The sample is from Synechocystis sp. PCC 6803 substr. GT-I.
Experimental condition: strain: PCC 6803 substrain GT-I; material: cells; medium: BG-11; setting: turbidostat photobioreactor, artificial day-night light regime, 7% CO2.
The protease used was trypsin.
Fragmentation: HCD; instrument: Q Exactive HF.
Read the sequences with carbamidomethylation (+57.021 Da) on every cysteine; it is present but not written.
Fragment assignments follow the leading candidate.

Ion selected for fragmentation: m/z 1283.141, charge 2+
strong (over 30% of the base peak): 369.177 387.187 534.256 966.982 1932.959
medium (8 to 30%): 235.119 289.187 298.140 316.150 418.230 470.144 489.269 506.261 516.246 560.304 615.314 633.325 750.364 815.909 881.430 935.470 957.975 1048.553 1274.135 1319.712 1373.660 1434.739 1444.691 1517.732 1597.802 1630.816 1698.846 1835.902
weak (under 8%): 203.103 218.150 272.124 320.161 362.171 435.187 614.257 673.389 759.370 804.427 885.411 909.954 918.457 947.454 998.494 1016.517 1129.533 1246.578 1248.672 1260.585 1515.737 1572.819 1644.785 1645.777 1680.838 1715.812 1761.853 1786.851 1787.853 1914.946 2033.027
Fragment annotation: 218.150 [y2], 289.187 [y3], 418.230 [y4], 489.269 [y5], 560.304 [y6], 673.389 [y7], 804.427 [y8], 935.470 [y9], 1048.553 [y10], 1248.672 [y12], 1319.712 [y13], 1434.739 [y14], 1597.802 [y15], 1698.846 [y16], 1835.902 [y17], 918.457 [y17++], 1932.959 [y18], 966.982 [y18++], 1016.517 [y19++], 316.150 [b3], 387.187 [b4], 534.256 [b5], 633.325 [b6], 1246.578 [b11], 1517.732 [b14], 759.370 [b14++], 1630.816 [b15], 815.909 [b15++], 1761.853 [b16], 881.430 [b16++], 1680.838 [y16-H2O], 1914.946 [y18-H2O], 957.975 [y18-H2O++], 298.140 [b3-H2O], 369.177 [b4-H2O], 516.246 [b5-H2O], 615.314 [b6-H2O], 750.364 [b14-H2O++], 506.261 [a5], 1274.135 [p-H2O++], 235.119 [int(PH)], 272.124 [int(AAE)], 320.161 [int(TAF)], 614.257 [int(PHTYD)]
Candidates, best first:
#1 DVTAFVPHTYDATVLMMLAAEAAK, 99%
PTMs: none | Chemical formula: C115H181N27O35S2 | Matched intensity: 83% | Taxon: Synechocystis sp. | Observed mass: 2564.267 Da